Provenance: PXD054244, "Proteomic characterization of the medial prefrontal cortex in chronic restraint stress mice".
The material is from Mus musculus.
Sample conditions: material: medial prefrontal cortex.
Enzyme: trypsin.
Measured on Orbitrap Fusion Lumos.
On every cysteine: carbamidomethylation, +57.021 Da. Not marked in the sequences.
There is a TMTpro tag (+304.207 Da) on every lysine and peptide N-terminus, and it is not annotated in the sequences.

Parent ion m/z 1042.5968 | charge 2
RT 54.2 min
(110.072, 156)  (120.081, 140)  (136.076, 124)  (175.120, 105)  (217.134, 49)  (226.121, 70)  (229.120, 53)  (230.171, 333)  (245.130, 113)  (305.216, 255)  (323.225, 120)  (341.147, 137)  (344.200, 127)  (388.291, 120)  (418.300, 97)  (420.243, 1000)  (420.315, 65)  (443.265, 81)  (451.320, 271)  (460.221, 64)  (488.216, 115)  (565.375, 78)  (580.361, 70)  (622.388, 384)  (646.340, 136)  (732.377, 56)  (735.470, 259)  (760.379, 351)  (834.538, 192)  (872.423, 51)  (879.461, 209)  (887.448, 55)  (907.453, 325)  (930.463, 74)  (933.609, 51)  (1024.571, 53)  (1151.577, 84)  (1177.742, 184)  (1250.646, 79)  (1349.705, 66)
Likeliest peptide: DPENFPFVVLGNK - secure
Modified residues: only the fixed ones; Intensity explained: 73%; Backbone bonds with an ion: 9 of 12; Species: Mus musculus; Residues the ladder does not order: P2-E3, P6-F7, G11-N12
Fragment assignments: y1 451.320, y3 622.388, y4 735.470, y5 834.538, y6 933.609, y8 1177.742, b1 420.243, b3 646.340, b4 760.379, b5 907.453, b7 1151.577, b8 1250.646, b9 1349.705, a5 879.461, internal FP-CO 217.134, internal FP 245.130, internal PEN 341.147, internal PFV 344.200, internal PFVV 443.265, internal PENF 488.216, imm F 120.081, cleaved tag 305.216